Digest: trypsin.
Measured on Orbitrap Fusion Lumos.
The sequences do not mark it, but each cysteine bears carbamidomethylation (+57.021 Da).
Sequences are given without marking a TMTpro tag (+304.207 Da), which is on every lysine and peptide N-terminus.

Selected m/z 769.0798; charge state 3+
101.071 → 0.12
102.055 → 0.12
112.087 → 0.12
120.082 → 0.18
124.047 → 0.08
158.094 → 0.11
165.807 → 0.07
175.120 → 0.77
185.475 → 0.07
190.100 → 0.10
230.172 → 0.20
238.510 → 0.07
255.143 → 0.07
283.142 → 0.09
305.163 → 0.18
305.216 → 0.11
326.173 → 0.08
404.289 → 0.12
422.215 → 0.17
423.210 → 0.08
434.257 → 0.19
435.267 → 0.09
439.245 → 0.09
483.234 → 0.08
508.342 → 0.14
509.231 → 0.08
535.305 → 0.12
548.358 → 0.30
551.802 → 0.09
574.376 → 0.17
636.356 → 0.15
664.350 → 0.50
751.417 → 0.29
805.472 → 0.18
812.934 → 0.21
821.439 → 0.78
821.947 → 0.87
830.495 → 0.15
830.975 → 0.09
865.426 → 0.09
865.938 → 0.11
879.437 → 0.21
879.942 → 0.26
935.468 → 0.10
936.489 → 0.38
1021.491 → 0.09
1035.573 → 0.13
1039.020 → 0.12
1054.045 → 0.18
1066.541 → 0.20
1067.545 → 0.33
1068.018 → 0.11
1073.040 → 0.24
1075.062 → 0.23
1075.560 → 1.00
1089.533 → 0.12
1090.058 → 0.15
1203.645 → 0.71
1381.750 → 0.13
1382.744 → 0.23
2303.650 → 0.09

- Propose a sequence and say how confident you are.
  {"ETEPGQRPATEQELLFR": "99%"}

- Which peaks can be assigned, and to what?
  {"immonium Q": 101.071, "immonium E": 102.055, "immonium R-NH3": 112.087, "immonium F": 120.082, "y1-NH3": 158.094, "y1": 175.120, "internal-PGQ": 283.142, "y2-NH3": 305.163, "tag ion": 305.216, "b1": 434.257, "y3": 435.267, "internal-PGQR": 439.245, "b2": 535.305, "y4": 548.358, "b7(2+)": 551.802, "a3": 636.356, "b3": 664.350, "y6": 805.472, "y14-NH3(2+)": 812.934, "y14(2+)": 821.439, "y14(2+) isotope": 821.947, "b13(2+)": 879.437, "b13(2+) isotope": 879.942, "y16(2+)": 936.489, "y10": 1203.645}

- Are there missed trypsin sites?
  No.

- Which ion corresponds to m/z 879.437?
  The ion b13(2+) accounts for m/z 879.437: the first 13 residues (ETEPGQRPATEQE), charge 2+.